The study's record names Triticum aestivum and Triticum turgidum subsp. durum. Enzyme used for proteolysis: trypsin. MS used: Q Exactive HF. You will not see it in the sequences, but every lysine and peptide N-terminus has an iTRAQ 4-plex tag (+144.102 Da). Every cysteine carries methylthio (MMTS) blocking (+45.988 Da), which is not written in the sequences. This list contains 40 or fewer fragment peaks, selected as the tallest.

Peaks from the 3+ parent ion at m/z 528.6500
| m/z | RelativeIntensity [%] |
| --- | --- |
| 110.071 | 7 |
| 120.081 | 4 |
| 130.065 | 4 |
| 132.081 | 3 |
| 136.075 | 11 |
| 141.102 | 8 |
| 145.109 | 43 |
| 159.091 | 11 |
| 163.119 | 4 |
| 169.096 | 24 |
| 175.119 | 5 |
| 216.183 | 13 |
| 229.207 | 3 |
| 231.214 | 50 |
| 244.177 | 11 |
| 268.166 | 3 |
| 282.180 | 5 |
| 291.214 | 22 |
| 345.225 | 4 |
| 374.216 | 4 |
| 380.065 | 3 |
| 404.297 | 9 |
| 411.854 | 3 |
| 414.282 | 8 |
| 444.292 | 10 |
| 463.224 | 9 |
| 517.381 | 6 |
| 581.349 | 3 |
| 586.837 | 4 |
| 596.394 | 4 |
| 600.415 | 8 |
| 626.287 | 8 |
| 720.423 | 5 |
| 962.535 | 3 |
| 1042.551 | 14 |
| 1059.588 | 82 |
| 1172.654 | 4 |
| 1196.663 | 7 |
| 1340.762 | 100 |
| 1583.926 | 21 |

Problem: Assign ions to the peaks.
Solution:
- 141.102: internal-PA-CO
- 145.109: intact tag
- 169.096: internal-PA
- 216.183: a1
- 244.177: b1
- 268.166: internal-LPG
- 282.180: internal-PAL
- 291.214: y1
- 404.297: y2
- 586.837: y9^2
- 600.415: y4
- 962.535: y7
- 1042.551: y8-NH3
- 1059.588: y8
- 1340.762: y11
- 1583.926: precursor

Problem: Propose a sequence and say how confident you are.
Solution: VPALPGCRPVLK
Estimated probability: 0.99

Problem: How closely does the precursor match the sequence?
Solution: Against the calculated m/z of 528.6504, the error is -0.8 ppm.

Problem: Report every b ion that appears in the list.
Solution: b1.